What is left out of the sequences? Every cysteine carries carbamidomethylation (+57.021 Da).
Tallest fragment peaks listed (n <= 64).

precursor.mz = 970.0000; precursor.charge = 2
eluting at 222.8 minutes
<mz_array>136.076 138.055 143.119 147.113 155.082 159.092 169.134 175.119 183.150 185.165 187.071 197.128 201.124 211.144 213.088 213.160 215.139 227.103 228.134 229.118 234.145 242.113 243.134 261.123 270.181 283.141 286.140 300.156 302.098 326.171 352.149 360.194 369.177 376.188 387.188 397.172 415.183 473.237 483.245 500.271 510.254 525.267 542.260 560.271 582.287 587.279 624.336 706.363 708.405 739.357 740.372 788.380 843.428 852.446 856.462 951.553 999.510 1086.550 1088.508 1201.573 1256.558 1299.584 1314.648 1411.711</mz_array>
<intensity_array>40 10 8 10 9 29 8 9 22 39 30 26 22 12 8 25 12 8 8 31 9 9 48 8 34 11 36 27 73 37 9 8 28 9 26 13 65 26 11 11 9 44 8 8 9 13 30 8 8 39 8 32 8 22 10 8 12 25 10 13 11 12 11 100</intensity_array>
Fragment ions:
immonium Y: 136.076
y(1)+: 147.113
internal LP-CO: 183.150
internal GE: 187.071
a(2)+: 201.124
internal LP: 211.144
internal EL-CO: 215.139
b(2)+: 229.118
y(2)+: 234.145
internal EL: 243.134
b(3)+: 286.140
internal GEL: 300.156
internal DGE: 302.098
internal PLD: 326.171
internal FID: 376.188
a(4)+: 387.188
b(4)-H2O+: 397.172
b(4)+: 415.183
b(5)-H2O+: 510.254
y(4)+: 525.267
internal PLDSF: 560.271
y(5)+: 624.336
y(12)++: 706.363
y(6)+: 739.357
y(7)+: 852.446
y(8)+: 999.510
y(9)+: 1086.550
y(10)+: 1201.573
y(11)+: 1314.648
y(12)+: 1411.711
Call: LDGELPLDSFIDVYQSK
P(correct): 0.90
Modifications: none; Molecular formula: C88H135N19O30; Error: +12.0 ppm; Explained intensity: 64%; Bonds covered: 14 of 16; Measured neutral mass: 1937.985 Da; Stretches of unproven order: L1-D2, Y14-Q15

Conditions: This one is from Homo sapiens. The sample: material: colon mucosa biopsy (sigmoid); clinical group: ulcerative colitis (non-inflamed tissue); method: nanoLC C18, Q Exactive Plus, positive DDA, label-free. Fragmented by HCD.